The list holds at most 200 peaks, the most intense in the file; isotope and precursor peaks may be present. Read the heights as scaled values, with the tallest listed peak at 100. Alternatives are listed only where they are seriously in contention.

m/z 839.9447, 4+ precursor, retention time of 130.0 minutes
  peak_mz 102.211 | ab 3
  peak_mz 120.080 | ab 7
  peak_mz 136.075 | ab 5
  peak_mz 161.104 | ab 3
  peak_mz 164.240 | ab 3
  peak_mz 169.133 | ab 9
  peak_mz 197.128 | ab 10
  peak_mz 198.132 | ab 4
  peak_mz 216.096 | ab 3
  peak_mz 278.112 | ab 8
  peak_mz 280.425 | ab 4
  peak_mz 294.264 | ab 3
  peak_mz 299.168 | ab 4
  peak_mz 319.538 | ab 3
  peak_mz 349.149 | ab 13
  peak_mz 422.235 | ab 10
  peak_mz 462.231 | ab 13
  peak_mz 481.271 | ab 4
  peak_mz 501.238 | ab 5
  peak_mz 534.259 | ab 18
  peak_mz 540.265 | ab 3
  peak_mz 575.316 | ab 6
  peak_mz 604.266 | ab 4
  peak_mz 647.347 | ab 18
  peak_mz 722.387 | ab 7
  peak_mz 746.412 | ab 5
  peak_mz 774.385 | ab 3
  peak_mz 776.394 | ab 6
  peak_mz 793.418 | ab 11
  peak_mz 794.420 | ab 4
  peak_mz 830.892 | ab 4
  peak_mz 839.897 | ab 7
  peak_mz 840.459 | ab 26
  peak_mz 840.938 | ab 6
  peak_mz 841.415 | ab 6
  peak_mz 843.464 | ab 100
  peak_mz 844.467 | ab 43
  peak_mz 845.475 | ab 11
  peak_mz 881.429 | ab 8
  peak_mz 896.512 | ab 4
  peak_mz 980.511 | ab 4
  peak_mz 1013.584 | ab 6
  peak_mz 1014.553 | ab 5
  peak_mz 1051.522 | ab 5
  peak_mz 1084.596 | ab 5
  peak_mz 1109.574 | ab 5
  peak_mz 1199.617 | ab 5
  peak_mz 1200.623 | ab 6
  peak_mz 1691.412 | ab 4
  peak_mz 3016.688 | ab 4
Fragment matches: 534.259: y5, 647.347: y6, 746.412: y7, 843.464: y8, 422.235: y8^2+, 1084.596: y11, 1199.617: y12, 278.112: b2, 349.149: b3, 462.231: b4, 575.316: b5, 722.387: b6, 793.418: b7, 776.394: b7-NH3, 1200.623: b11-NH3, 169.133: int. PV-CO, 197.128: int. PV, 216.096: int. QS, 299.168: int. NAI, 540.265: int. PIDVD, 120.080: imm. F, 136.075: imm. Y, 794.420: b7 M+1, 844.467: y8 M+1, 845.475: y8 M+2
Plausible peptides:
* YNAIIFAPIDVDAGAAAVQSAVDAGIPVIGSNTR [90%]
Modifications: none
Molecular formula: C149H238N40O48
Error: +2.5 ppm
Cleavages seen: 12 of 33
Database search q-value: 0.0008
Precursor neutral mass: 3355.750 Da

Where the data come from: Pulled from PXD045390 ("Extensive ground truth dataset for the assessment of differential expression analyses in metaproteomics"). The peptides result from digestion with trypsin. Acquisition details: instrument Orbitrap Exploris 480, fragmentation HCD.